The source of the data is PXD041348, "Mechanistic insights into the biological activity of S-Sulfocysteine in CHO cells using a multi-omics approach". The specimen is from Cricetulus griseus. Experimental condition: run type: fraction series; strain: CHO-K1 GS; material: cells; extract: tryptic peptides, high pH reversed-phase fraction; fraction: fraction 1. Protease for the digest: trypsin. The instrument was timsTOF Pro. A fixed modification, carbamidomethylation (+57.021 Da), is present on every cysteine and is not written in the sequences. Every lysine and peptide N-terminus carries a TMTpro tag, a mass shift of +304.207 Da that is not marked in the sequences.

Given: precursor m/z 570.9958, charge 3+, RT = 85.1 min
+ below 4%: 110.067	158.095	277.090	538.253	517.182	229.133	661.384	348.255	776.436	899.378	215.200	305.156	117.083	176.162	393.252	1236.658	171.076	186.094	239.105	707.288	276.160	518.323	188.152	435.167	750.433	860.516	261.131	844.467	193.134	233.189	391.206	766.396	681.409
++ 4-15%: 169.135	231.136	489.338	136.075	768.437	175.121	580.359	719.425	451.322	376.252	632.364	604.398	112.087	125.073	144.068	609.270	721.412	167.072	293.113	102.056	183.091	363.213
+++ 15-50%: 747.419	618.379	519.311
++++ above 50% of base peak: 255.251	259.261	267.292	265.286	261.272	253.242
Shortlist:
1) ALEEPVSTEK: near certain
Theoretical neutral mass: 1709.9697 Da; Precursor error: -2.4 ppm; Intensity explained: 17%; Backbone bonds with an ion: 9 of 9; Measured neutral mass: 1709.966 Da; Residues the ladder does not order: none
Fragment matches: 451.322 y(1), 580.359 y(2), 681.409 y(3), 768.437 y(4), 376.252 b(1), 489.338 b(2), 618.379 b(3), 747.419 b(4), 844.467 b(5), 750.433 y(4)-H2O, 348.255 a(1), 719.425 a(4), 102.056 imm(E)